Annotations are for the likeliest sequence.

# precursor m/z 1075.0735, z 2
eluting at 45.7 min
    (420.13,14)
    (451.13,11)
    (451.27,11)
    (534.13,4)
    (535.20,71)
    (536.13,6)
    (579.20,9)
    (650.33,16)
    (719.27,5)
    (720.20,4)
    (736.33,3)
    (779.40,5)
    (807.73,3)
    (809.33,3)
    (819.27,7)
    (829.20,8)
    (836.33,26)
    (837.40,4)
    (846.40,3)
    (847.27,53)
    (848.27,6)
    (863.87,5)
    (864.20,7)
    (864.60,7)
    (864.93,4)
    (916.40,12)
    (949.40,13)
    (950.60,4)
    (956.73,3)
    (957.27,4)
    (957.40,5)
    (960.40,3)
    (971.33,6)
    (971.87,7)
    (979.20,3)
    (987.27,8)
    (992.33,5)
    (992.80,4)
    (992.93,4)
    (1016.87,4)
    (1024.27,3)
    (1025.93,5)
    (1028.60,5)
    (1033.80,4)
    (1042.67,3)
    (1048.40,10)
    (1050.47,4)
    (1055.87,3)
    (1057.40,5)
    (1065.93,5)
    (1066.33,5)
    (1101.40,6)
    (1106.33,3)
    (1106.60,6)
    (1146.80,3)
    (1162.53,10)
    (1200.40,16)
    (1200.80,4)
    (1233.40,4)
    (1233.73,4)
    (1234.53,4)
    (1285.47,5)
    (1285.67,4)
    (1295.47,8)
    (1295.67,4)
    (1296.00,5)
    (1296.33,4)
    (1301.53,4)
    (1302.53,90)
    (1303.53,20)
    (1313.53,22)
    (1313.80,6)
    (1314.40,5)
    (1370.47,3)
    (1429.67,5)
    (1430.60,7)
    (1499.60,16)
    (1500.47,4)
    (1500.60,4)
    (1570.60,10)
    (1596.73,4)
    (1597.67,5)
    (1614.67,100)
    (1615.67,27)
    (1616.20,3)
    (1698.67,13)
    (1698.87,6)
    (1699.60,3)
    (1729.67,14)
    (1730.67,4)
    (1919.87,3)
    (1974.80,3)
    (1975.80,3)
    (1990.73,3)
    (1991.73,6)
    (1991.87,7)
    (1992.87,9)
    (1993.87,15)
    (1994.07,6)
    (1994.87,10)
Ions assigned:
| m/z | ion |
|---|---|
| 420.13 | b1 |
| 451.13 | y1 |
| 535.20 | b2 |
| 536.13 | b2 13C |
| 579.20 | y2 |
| 650.33 | y3 |
| 719.27 | b4 |
| 779.40 | y4 |
| 829.20 | b5-H2O |
| 836.33 | y5 |
| 837.40 | y5 13C |
| 847.27 | b5 |
| 848.27 | b5 13C |
| 916.40 | b6 |
| 949.40 | y6 |
| 987.27 | b7 |
| 1048.40 | y7 |
| 1065.93 | precursor-H2O²⁺ |
| 1101.40 | b8 |
| 1162.53 | y8 |
| 1200.40 | b9 |
| 1295.47 | b10-H2O |
| 1302.53 | y10 |
| 1303.53 | y10 13C |
| 1313.53 | b10 |
| 1370.47 | b11 |
| 1430.60 | y11 |
| 1499.60 | b12 |
| 1500.47 | b12 13C |
| 1570.60 | b13 |
| 1596.73 | y13-H2O |
| 1597.67 | y13-NH3 |
| 1614.67 | y13 |
| 1615.67 | y13 13C |
| 1698.67 | b14 |
| 1729.67 | y14 |
| 1730.67 | y14 13C |
Shortlist:
1. [TMTpro]-DDPSQS[Dehydrated]ANVLGEAQK[TMTpro]: 0.90
Modified residues: a TMTpro tag on the N-terminus, dehydration on S6 and a TMTpro tag on K15; Elemental formula: C79[13C]14H151N21[15N]4O32; Monoisotopic mass: 2148.1308 Da; Error: +0.8 ppm; Share of listed intensity explained: 69%; Bonds covered: 13 of 14; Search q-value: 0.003; Taxon: Staphylococcus aureus; Observed mass: 2148.132 Da; Residues whose order the peaks leave open: P3-S4

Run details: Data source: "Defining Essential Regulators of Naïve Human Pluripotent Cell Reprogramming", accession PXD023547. The analysed material came from Homo sapiens. Experimental condition: material: pluripotent stem cell chromatin; extract: anti-PCGF3+5 chromatin immunoprecipitation (RIME). Enzyme: trypsin. The measurements used Orbitrap Fusion Lumos as the mass spectrometer and CID for fragmentation. Fragments were measured at unit resolution, so match them within 0.5 m/z.